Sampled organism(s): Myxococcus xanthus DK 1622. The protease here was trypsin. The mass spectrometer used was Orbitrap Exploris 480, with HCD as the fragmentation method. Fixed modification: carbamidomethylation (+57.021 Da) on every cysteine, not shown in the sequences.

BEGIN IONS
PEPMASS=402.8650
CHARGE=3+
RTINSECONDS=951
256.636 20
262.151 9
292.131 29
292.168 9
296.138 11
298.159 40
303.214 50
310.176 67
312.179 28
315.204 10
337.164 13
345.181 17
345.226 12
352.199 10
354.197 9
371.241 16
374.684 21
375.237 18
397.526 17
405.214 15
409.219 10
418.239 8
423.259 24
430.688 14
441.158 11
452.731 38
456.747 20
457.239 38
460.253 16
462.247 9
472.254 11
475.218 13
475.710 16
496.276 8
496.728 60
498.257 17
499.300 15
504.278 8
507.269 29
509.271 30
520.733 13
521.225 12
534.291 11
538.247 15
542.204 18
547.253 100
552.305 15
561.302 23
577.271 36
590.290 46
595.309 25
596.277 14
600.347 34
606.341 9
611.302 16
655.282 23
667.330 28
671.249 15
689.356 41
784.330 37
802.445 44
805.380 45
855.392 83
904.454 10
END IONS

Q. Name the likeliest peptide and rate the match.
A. ITHGMDELYK - 0.99

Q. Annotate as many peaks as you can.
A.
y9^2 547.253
y7 855.392
y2 310.176
y8^2 496.728
b7 784.330
y5 667.330
y3 423.259
b6 655.282
y9-H2O^2 538.247
y4 552.305
DELY internal 521.225
HGMD internal 441.158
y4-H2O 534.291
b4 409.219
b3 352.199

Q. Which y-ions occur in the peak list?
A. y2, y3, y4, y5, y7, y8 and y9.

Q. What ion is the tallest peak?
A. The identity of the m/z 547.253 peak is y9^2: the last 9 residues (THGMDELYK), charge 2+.

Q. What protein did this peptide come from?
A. Green fluorescent protein (GFP, P42212, Aequorea victoria), residues 229 to 238.